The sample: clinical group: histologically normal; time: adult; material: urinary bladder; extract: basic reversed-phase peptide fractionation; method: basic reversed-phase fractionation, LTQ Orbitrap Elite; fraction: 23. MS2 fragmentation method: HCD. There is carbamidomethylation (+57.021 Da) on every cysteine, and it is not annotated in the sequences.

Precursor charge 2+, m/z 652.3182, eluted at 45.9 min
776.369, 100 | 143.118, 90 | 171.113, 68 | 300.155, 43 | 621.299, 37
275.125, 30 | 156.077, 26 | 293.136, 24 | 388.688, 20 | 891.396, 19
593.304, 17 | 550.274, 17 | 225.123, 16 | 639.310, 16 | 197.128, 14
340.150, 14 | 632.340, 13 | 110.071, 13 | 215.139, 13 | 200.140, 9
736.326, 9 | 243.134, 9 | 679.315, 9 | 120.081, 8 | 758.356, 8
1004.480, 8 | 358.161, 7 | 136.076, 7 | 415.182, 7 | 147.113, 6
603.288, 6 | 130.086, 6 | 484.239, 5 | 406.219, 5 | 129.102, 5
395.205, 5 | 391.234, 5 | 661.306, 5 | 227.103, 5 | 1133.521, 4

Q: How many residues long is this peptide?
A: The peptide is 12 residues long.

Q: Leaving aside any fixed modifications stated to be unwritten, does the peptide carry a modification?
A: The answer is no.

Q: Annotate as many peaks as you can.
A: 156.077 (y1), 293.136 (y2), 406.219 (y3), 550.274 (y5), 679.315 (y6), 776.369 (y7), 388.688 (y7^2), 891.396 (y8), 1004.480 (y9), 1133.521 (y10), 171.113 (b2), 300.155 (b3), 275.125 (y2-H2O), 661.306 (y6-H2O), 758.356 (y7-H2O), 143.118 (a2), 215.139 (int LE-CO), 225.123 (int LE-H2O), 227.103 (int PE), 243.134 (int LE), 340.150 (int ELD-H2O), 358.161 (int ELD), 395.205 (int GSLH), 484.239 (int PEGSL), 621.299 (int PEGSLH), 110.071 (imm. H)

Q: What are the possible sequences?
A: GLELDPEGSLHH (99%)

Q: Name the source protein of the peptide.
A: Integrin alpha-5 (ITGA5, P08648), residues 879 to 890.

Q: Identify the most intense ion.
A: m/z 776.369 represents y7, namely the last 7 residues (PEGSLHH), charge 1+.